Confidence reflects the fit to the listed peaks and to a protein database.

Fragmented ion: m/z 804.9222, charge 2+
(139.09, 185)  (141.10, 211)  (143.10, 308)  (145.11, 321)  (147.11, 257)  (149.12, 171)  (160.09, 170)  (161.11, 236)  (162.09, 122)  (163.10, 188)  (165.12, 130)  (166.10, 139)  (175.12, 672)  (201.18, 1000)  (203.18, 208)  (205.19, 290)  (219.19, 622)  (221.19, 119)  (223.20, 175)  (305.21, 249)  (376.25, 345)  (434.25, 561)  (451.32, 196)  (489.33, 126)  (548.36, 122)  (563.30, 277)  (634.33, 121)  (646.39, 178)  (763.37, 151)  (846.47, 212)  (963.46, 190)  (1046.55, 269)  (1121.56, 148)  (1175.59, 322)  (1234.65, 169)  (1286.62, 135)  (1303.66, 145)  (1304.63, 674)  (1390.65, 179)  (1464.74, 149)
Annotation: {"y1 +R": 175.12, "y6": 646.39, "y8 +AE": 846.47, "y10 +AE": 1046.55, "y11 +E": 1175.59, "b1 +[+304.2054]-E": 434.25, "b2 +E": 563.30, "b3 +A": 634.33, "b4 +E": 763.37, "b6 +AE": 963.46, "whole tag": 305.21}
Possible sequences:
1) [+304.2054]-EEAEAEVTALSR (prob. 0.99)
Elemental formula: C60[13C]7H113N18[15N]O26 | Share of listed intensity explained: 31% | Bond coverage: 6 of 11 | Observed mass: 1607.830 Da

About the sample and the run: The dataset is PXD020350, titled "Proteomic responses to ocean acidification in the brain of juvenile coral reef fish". The biological source of the sample is Acanthochromis polyacanthus. Sample details: material: whole brain; time: juvenile, 5 weeks old; extract: protein, tryptic peptides, SCX fractionated; mixed channels: control and elevated CO2 (short-term, long-term, inter-generational) for sensitive and tolerant parental phenotypes. The proteins were cleaved with trypsin. Acquired on Q Exactive HF.